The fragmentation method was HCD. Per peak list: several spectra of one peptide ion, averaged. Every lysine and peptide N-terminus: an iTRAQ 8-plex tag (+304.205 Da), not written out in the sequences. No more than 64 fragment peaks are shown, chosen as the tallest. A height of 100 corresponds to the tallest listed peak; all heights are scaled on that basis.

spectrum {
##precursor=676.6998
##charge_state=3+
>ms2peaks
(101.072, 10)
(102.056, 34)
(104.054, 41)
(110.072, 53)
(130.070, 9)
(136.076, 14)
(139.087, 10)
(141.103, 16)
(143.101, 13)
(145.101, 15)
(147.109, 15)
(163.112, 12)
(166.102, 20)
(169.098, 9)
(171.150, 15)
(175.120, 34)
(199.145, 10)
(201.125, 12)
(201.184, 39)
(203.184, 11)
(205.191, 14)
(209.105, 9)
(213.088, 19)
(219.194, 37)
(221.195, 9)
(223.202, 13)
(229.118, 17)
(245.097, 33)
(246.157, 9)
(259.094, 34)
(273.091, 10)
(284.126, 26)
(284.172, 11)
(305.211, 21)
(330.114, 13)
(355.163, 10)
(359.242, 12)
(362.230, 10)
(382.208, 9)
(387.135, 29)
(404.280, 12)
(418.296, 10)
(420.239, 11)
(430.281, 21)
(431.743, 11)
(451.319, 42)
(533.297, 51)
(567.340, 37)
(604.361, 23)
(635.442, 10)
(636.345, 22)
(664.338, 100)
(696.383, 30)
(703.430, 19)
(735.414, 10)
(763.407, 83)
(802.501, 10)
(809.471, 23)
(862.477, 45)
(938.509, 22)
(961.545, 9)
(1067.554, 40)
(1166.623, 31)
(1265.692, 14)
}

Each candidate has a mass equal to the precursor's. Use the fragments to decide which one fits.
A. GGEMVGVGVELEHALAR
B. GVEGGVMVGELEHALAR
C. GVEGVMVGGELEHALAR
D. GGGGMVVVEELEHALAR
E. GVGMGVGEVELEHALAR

GGGGMVVVEELEHALAR, candidate D. Matched b and y ions: 10 for A, 10 for B, 10 for C, 17 for D and 12 for E.

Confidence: secure
Peak identities: 664.338 -> b5, 763.407 -> b6, 110.072 -> H immonium, 533.297 -> b4, 862.477 -> b7, 104.054 -> M immonium, 1067.554 -> y9, 567.340 -> y5, 102.056 -> E immonium, 259.094 -> internal EE, 175.120 -> y1, 1166.623 -> y10, 696.383 -> y6, 809.471 -> y7, 636.345 -> a5, 938.509 -> y8, 430.281 -> y4, 305.211 -> intact tag, 229.118 -> internal VE, 171.150 -> internal VV-CO, 1265.692 -> y11, 359.242 -> y3, 201.125 -> internal VE-CO, 284.172 -> y5^2+, 735.414 -> a6, 199.145 -> internal VV, 209.105 -> internal HA, 961.545 -> b8, 246.157 -> y2